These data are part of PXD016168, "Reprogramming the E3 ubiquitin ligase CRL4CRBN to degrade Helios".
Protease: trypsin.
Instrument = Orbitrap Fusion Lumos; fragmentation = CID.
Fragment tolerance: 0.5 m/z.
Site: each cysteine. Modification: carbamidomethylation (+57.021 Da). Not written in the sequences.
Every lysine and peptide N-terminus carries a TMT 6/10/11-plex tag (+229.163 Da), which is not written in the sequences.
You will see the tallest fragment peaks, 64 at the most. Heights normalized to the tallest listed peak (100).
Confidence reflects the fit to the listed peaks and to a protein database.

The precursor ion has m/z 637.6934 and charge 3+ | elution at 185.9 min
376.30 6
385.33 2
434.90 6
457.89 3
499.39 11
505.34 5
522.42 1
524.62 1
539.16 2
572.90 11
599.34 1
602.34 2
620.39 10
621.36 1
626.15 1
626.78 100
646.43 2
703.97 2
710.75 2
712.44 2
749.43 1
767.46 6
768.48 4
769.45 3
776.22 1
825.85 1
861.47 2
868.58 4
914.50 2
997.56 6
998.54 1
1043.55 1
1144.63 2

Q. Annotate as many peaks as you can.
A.
| m/z | ion |
|---|---|
| 376.30 | y1 |
| 434.90 | b7^2 |
| 457.89 | y5^2 |
| 499.39 | b8^2 |
| 505.34 | y2 |
| 572.90 | b9^2 |
| 602.34 | y3-H2O |
| 620.39 | y3 |
| 621.36 | y3 M+1 |
| 646.43 | b10^2 |
| 712.44 | b5 |
| 767.46 | y4 |
| 868.58 | b7 |
| 914.50 | y5 |
| 997.56 | b8 |
| 998.54 | b8 M+1 |
| 1043.55 | y6 |
| 1144.63 | b9 |

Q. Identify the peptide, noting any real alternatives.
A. LAGQLGVEFFDEK [secure, 99%]